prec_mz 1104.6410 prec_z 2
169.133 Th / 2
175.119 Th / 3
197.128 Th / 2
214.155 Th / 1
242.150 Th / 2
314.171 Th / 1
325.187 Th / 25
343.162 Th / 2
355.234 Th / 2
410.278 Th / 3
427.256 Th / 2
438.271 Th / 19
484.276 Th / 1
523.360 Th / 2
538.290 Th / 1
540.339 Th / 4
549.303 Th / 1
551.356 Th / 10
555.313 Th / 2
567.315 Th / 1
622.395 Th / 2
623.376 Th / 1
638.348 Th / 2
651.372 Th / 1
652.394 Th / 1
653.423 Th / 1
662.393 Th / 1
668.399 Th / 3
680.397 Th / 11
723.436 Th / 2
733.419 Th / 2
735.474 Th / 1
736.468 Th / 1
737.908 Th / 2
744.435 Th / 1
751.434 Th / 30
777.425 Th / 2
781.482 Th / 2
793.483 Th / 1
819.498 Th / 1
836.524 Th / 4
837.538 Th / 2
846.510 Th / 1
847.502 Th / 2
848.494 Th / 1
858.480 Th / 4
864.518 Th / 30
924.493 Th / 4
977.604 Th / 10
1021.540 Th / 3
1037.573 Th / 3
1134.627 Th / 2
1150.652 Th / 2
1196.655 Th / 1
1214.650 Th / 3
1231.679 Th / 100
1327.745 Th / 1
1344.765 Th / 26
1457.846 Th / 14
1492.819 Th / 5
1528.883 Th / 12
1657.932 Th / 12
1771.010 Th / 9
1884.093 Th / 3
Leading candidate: PVQILEALLPLYNTNQLLR (99%)
Mods: none
Elemental formula: C102H170N26O28
Mass error: -0.2 ppm
Share of listed intensity explained: 87%
Bond coverage: 13 of 18
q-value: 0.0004
Organism: Synechocystis sp.
Observed mass: 2207.267 Da
Cleavage: one end was not made by the enzyme
Residues the ladder does not order: P1-V2, T14-L18
Peak identities: 175.12 -> y1 +R | 744.44 -> y6 | 858.48 -> y7 +N | 1021.54 -> y8 +Y | 1134.63 -> y9 +L | 1231.68 -> y10 +P | 1344.77 -> y11 +L | 1457.85 -> y12 +L | 1528.88 -> y13 +A | 1657.93 -> y14 +E | 1771.01 -> y15 +L | 1884.09 -> y16 +I | 197.13 -> b2 +PV | 325.19 -> b3 +Q | 438.27 -> b4 +I | 551.36 -> b5 +L | 680.40 -> b6 +E | 751.43 -> b7 +A | 864.52 -> b8 +L | 977.60 -> b9 +L | 1214.65 -> y10-17 | 1327.75 -> y11-17 | 662.39 -> b6-18 | 733.42 -> b7-18 | 846.51 -> b8-18 | 169.13 -> a2 | 410.28 -> a4 | 523.36 -> a5 | 723.44 -> a7 | 836.52 -> a8 | 214.16 -> internal QI-28 | 242.15 -> internal QI | 314.17 -> internal LEA | 355.23 -> internal QIL | 427.26 -> internal ILEA | 484.28 -> internal QILE

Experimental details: This one is from Synechocystis sp. PCC 6803 substr. GT-S. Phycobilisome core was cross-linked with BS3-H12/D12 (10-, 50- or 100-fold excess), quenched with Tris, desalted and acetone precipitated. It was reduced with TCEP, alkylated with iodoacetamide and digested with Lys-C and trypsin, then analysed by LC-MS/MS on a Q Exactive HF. Recorded for this sample: treatment: BS3 chemical cross-linking. Protease for the digest: trypsin. Instrument = Q Exactive HF.